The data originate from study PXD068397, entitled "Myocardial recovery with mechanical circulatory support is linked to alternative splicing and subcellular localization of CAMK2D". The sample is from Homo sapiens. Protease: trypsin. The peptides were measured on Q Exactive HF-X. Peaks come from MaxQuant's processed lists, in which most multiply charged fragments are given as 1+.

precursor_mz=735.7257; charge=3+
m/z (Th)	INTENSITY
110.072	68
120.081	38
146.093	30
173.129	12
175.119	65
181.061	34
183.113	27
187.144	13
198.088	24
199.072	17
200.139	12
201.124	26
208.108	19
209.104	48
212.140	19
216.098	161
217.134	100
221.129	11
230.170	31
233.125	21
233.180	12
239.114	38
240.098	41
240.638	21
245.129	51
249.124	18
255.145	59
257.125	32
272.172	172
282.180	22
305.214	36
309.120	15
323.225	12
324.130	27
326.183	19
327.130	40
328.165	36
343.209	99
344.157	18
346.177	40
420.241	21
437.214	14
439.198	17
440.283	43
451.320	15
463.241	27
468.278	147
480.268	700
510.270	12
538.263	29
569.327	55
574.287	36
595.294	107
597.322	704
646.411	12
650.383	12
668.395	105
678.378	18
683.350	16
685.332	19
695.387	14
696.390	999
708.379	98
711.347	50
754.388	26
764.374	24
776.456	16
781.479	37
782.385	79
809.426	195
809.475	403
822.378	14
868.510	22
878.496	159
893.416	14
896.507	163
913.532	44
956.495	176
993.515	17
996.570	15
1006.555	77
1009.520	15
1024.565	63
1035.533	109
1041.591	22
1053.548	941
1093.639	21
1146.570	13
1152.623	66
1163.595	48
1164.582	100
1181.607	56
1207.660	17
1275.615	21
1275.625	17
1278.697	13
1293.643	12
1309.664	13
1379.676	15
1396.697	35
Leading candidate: [+304.2071]-YEVLSQQPFTLDHAPR
Confidence in the match: 0.99
Mods: a TMTpro tag on the N-terminus
Backbone bonds with an ion: 15 of 15
Protein's organism: Homo sapiens
Observed mass: 2204.155 Da
Stretches of unproven order: none
Labelled peaks: 175.119: y1, 272.172: y2, 343.209: y3, 480.268: y4, 240.638: y4++, 595.294: y5, 708.379: y6, 809.426: y7, 956.495: y8, 1053.548: y9, 1181.607: y10, 1309.664: y11, 1396.697: y12, 468.278: b1, 597.322: b2, 696.390: b3, 809.475: b4, 896.507: b5, 1024.565: b6, 1152.623: b7, 255.145: y2-NH3, 326.183: y3-NH3, 463.241: y4-NH3, 346.177: y6-NH3++, 1035.533: y9-H2O, 1163.595: y10-H2O, 1164.582: y10-NH3, 1379.676: y12-NH3, 678.378: b3-H2O, 878.496: b5-H2O, 1006.555: b6-H2O, 440.283: a1, 569.327: a2, 668.395: a3, 781.479: a4, 868.510: a5, 996.570: a6, 173.129: int. LS-CO, 183.113: int. LS-H2O, 198.088: int. SQ-H2O, 201.124: int. LS, 209.104: int. HA, 216.098: int. SQ, 217.134: int. PF-CO, 221.129: int. FT-CO, 245.129: int. PF, 249.124: int. FT, 257.125: int. QQ, 324.130: int. DHA, 344.157: int. SQQ, 437.214: int. LDHA, 574.287: int. PFTLD, 711.347: int. PFTLDH, 110.072: imm. H, 120.081: imm. F, 305.214: intact tag